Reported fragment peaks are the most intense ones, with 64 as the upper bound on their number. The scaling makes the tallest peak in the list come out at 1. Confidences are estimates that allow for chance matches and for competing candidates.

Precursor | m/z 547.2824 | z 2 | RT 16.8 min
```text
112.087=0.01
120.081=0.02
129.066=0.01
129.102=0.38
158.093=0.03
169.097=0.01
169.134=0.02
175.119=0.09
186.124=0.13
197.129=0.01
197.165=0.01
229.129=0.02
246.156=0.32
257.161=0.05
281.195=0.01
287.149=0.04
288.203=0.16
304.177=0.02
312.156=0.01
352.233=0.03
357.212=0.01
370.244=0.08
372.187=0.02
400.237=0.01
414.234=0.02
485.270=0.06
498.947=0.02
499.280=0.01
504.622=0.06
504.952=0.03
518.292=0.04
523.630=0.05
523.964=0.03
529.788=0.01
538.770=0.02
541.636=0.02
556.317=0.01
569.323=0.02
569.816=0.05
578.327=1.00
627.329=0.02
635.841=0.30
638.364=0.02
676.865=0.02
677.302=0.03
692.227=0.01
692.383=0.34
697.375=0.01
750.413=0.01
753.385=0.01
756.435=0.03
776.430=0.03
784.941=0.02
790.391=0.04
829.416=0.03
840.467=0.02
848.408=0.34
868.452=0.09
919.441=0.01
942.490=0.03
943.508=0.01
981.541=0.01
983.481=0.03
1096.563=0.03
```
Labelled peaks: 175.119 (y1 +R); 246.156 (y2 +A); 677.302 (y6); 790.391 (y7 +L); 304.177 (b2 +FR); 848.408 (b7); 919.441 (b8 +A); 158.093 (y1-NH3); 229.129 (y2-NH3); 287.149 (b2-NH3); 400.237 (b3-NH3); 538.770 (precursor-NH3(2+)); 112.087 (immonium R-NH3); 120.081 (immonium F)
Candidates: {"FRLMQGDAR": 0.98}
Theoretical neutral mass: 1092.5498 Da | Share of listed intensity explained: 22% | Backbone bonds with an ion: 4 of 8 | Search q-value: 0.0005 | Taxon: Akkermansia muciniphila | Residues whose order the peaks leave open: F1-R2, M4-D7
Another precursor seems to contribute: AGKIDPVIGRDTEIR, charge 3, m/z 547.31; its peaks: 129.066 (b2); 257.161 (b3); 288.203 (y2); 370.244 (b4); 485.270 (b5); 518.292 (y4)

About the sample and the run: Source organism: Akkermansia muciniphila ATCC BAA-835. Recorded for this sample: strain: MucT (ATCC BAA-835); material: cells; medium: basal medium; treatment: vehicle control; time: 21 h. Digestion was done with trypsin. MS/MS on Orbitrap Exploris 480, fragmentation by HCD.